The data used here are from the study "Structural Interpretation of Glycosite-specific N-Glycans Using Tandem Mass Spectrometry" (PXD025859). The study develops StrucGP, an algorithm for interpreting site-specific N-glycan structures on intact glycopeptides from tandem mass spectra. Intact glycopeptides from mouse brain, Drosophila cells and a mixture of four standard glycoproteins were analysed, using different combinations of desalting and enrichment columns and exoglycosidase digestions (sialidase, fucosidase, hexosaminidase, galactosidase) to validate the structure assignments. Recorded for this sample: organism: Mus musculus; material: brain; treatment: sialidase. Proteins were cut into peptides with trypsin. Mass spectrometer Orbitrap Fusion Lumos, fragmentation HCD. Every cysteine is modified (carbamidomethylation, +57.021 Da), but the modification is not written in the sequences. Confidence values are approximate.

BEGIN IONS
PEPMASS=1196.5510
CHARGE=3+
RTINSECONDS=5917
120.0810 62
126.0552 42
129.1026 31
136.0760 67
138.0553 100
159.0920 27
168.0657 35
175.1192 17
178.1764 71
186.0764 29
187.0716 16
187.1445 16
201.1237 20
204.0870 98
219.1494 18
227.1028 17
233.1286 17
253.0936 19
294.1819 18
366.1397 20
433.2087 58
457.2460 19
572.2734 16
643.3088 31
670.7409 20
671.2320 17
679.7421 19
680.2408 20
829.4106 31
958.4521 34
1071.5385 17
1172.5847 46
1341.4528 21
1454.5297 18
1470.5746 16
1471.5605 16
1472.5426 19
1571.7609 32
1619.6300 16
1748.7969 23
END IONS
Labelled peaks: immonium Y at 136.0760, immonium F at 120.0810, y10 at 1172.5847, y8 at 958.4521, y14 at 1571.7609, y7 at 829.4106, y5 at 643.3088, y1-H2O at 129.1026, b12-NH3 at 1341.4528, int VT at 201.1237, b12-H2O++ at 670.7409, b12++ M+1 at 680.2408, y3 at 457.2460, b12++ at 679.7421, b2 at 253.0936, y2 at 294.1819, b13-NH3 at 1454.5297, b12-NH3++ at 671.2320, y9 at 1071.5385, y4 at 572.2734, b13 at 1471.5605, int GE at 187.0716
Rank 1: HDSEQDNSDN(+0.98)NTIFVQGLGENVTIESVADYFK with an M+1 precursor 0.15; else HDSEQ(+0.98)DNSDN(+0.98)NTIFVQGLGENVTIESVADYFK 0.15; else HDSEQ(+0.98)DN(+0.98)SDNNTIFVQGLGENVTIESVADYFK 0.15; else HDSEQ(+0.98)DNSDNN(+0.98)TIFVQGLGENVTIESVADYFK 0.10
Measured neutral mass: 3586.631 Da (M+1 peak)